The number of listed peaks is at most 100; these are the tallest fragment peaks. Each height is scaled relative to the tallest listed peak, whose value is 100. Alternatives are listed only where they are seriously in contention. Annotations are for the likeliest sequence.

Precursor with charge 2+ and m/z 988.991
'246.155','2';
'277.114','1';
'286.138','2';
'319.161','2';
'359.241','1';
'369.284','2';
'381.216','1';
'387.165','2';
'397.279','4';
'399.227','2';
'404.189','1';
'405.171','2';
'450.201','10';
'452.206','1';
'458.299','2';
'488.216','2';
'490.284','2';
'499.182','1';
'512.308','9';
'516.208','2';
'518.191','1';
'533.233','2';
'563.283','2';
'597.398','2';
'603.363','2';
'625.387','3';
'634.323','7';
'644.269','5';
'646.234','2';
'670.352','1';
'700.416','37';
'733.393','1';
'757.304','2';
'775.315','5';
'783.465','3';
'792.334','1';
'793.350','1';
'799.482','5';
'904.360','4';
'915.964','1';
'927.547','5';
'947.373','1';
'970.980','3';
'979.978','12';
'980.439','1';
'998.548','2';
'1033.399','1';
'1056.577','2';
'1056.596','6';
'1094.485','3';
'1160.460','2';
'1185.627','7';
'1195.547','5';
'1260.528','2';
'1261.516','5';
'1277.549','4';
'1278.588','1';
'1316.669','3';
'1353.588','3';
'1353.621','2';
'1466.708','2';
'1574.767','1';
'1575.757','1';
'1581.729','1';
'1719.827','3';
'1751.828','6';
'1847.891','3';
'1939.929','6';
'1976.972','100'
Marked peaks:
  246.155 y2 +AR
  359.241 y3 +L
  490.284 y4 +M
  603.363 y5 +L
  700.416 y6 +P
  799.482 y7 +V
  927.547 y8 +Q
  1056.596 y9 +E
  1185.627 y10 +E
  1316.669 y11 +M
  404.189 b3 +QQF
  533.233 b4 +E
  792.334 b6 +QM
  1277.549 b10
  387.165 b3-NH3
  516.208 b4-NH3
  644.269 b5-NH3
  775.315 b6-NH3
  904.360 b7-NH3
  1033.399 b8-NH3
  1160.460 b9-H2O
  1260.528 b10-NH3
  979.978 precursor-H2O^2+
  518.191 internal-EQME
Shortlist:
1. QQFEQMEEQVPLMLAR	strong
Formula: C85H137N23O27S2
Calculated monoisotopic mass: 1975.9496 Da
Matched intensity: 35%
Backbone bonds with an ion: 12 of 15
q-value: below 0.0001
Likely interfering peptide: IIGIDLGTTNSC(cam)VAIMDGK, charge 2, m/z 989.49; its peaks: y3 319.161, b4 397.279, y4 450.201, b5 512.308, y5 563.283, b6 625.387, y6 634.323, y7 733.393, b8 783.465, b10 998.548, y11 1195.547, y15 1581.729, y17 1751.828

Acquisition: The analysed material came from Caulobacter vibrioides NA1000. Recorded for this sample: strain: NA1000; material: whole cells. Proteolysis was carried out with trypsin. The instrument in this experiment was timsTOF Pro.